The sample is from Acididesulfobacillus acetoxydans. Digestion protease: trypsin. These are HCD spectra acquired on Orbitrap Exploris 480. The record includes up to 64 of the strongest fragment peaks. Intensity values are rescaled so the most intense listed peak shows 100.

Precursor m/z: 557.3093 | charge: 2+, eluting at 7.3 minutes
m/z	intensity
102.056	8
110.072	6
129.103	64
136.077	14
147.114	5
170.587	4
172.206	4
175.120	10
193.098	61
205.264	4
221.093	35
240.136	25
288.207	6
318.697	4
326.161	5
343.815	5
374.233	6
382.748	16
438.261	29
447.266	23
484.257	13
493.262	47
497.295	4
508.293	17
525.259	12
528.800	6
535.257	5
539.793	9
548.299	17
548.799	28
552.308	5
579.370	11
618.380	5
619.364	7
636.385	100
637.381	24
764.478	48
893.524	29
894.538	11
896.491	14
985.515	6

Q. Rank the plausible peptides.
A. GYEKGYLRK
Match confidence: confident

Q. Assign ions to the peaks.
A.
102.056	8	imm E
110.072	6	unassigned
129.103	64	y_1-H2O
136.077	14	imm Y
147.114	5	y_1
170.587	4	unassigned
172.206	4	unassigned
175.120	10	unassigned
193.098	61	a_2
205.264	4	unassigned
221.093	35	b_2
240.136	25	unassigned
288.207	6	unassigned
318.697	4	y_5^2+
326.161	5	unassigned
343.815	5	unassigned
374.233	6	y_6-NH3^2+
382.748	16	y_6^2+
438.261	29	y_7-H2O^2+
447.266	23	y_7^2+
484.257	13	b_8^2+
493.262	47	unassigned
497.295	4	unassigned
508.293	17	unassigned
525.259	12	unassigned
528.800	6	y_8^2+
535.257	5	b_5
539.793	9	unassigned
548.299	17	p-H2O^2+
548.799	28	p-NH3^2+
552.308	5	unassigned
579.370	11	y_4
618.380	5	unassigned
619.364	7	y_5-NH3
636.385	100	y_5
637.381	24	unassigned
764.478	48	y_6
893.524	29	y_7
894.538	11	unassigned
896.491	14	unassigned
985.515	6	unassigned

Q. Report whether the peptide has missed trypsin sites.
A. 2, after K4 and R8.